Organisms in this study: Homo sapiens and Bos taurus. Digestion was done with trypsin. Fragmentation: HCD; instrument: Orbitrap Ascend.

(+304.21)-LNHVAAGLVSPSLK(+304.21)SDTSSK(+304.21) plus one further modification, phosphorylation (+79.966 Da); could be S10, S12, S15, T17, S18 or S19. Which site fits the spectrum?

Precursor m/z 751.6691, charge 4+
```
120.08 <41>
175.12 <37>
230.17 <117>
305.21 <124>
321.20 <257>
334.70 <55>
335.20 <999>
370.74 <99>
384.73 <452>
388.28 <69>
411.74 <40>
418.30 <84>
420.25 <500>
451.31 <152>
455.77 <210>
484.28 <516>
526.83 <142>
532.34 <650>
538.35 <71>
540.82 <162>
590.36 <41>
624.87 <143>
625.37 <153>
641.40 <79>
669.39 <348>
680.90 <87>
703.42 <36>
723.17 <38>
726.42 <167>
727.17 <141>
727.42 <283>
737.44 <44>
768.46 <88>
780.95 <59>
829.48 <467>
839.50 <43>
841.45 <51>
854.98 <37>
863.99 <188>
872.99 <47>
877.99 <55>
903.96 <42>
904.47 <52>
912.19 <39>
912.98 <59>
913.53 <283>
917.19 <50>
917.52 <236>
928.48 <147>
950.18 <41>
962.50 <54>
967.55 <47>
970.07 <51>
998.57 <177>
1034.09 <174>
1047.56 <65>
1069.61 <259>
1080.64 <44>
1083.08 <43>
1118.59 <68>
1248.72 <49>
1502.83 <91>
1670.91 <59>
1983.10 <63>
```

The modification is assigned to S10: (+304.21)-LNHVAAGLVS(+79.97)PSLK(+304.21)SDTSSK(+304.21). For y9 2+ at 780.95 and y10 2+ at 829.48, S10 gives a match and placement on S12 gives none. Take y7 2+ at 680.90, y10 2+ at 829.48 and y6 at 928.48: this evidence fits S10 and not S15. y4 at 726.42, y10 2+ at 829.48 and y6 at 928.48 will fit S10 but will not fit T17.

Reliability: 99%
Peak identities:
ion	m/z
y1	451.31
y2	538.35
y4	726.42
y5	841.45
y6	928.48
y7 2+	680.90
y8 2+	737.44
y9 2+	780.95
y10 2+	829.48
y11 2+	912.98
y14 2+	1047.56
y15 2+	1083.08
y16 2+	1118.59
b1	418.30
b2	532.34
b3	669.39
b3 2+	335.20
b4	768.46
b4 2+	384.73
b5	839.50
b5 2+	420.25
b6 2+	455.77
b7	967.55
b7 2+	484.28
b8	1080.64
b8 2+	540.82
b9 2+	590.36
y11-H3PO4 2+	863.99
y11-H2O 2+	903.96
y11-NH3 2+	904.47
y12-H3PO4 2+	913.53
y13-H3PO4 2+	970.07
y14-H3PO4 2+	998.57
y15-H3PO4 2+	1034.09
y16-H3PO4 2+	1069.61
b5-NH3 2+	411.74
b10-H3PO4	1248.72
b10-H3PO4 2+	624.87
a3	641.40
p-H3PO4 4+	727.17
tag ion	305.21
b10-H3PO4 2+ M+1	625.37
p-H3PO4 4+ M+1	727.42